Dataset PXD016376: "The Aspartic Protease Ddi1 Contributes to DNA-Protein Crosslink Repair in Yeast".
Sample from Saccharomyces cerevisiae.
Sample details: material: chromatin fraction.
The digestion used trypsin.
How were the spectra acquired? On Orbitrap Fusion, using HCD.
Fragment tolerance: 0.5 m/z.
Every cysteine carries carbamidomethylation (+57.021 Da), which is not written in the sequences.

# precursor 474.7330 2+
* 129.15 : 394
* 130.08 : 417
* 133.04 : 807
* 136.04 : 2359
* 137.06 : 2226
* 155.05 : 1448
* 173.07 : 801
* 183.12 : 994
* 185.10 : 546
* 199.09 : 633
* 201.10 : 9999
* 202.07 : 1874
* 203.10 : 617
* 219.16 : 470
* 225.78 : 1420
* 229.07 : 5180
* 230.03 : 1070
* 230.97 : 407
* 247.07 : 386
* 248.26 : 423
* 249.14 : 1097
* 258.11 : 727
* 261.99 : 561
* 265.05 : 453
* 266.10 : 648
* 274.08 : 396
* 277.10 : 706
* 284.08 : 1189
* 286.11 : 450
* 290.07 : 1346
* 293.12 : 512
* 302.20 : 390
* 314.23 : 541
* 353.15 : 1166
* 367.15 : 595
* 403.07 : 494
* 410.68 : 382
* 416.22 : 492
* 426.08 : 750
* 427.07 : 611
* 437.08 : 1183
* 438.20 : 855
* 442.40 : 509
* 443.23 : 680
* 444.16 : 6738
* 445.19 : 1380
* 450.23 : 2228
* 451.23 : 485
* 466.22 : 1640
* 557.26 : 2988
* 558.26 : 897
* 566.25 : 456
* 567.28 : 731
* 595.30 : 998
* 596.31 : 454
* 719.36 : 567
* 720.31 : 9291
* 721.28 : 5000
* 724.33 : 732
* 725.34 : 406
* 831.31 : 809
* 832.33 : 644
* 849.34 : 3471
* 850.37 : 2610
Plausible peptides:
- VEYICEK[Label:13C(6)15N(2)]	0.99
Theoretical neutral mass: 947.4514 Da
Precursor mass error: +0.1 ppm
Bond coverage: 6 of 6
Peak labels: [(201.10, "a2"), (720.31, "y5"), (444.16, "y3"), (229.07, "b2"), (721.28, "y5 isotope"), (849.34, "y6"), (557.26, "y4"), (136.04, "imm. Y"), (155.05, "y1"), (445.19, "y3 isotope"), (284.08, "y2"), (558.26, "y4 isotope"), (831.31, "y6-H2O"), (426.08, "y3-H2O"), (266.10, "y2-H2O")]